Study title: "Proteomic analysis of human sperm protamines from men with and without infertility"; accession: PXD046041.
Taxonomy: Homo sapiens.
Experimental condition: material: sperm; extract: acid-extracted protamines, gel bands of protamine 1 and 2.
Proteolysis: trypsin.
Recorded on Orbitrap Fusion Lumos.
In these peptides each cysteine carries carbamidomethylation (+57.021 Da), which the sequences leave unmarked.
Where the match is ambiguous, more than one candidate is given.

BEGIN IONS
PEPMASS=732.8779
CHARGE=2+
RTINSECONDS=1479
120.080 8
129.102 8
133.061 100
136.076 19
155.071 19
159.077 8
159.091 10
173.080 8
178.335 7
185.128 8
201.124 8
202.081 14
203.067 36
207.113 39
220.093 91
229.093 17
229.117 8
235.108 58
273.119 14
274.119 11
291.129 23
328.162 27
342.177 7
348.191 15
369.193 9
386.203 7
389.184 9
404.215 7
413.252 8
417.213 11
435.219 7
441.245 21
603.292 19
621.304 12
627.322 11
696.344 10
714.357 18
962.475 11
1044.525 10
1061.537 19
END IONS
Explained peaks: 133.061 y1 | 220.093 y2 | 235.108 b2 | 207.113 a2 | 203.067 y2-NH3 | 328.162 internal NNV | 291.129 y3 | 441.245 internal INNV | 603.292 b5-H2O | 136.076 imm Y | 1061.537 b9 | 229.093 internal NN | 348.191 b3 | 273.119 y3-H2O | 202.081 y2-H2O | 621.304 b5 | 962.475 b8 | 274.119 internal SW | 417.213 b4-H2O | 1044.525 b9-NH3 | 159.091 imm W | 159.077 internal AS | 185.128 internal IA | 201.124 internal IS | 386.203 y4-H2O | 404.215 y4 | 342.177 internal INN
Best hit: AYISWINNVIASN
Confidence: 0.99
Modifications: none
Calculated monoisotopic mass: 1463.7409 Da
Precursor error: +0.3 ppm
Matched intensity: 83%
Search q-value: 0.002
Species: Homo sapiens
Precursor neutral mass: 1463.741 Da
Termini: one end was not made by the enzyme
Order taken from the database: A1-Y2, S4-W5, I6-N8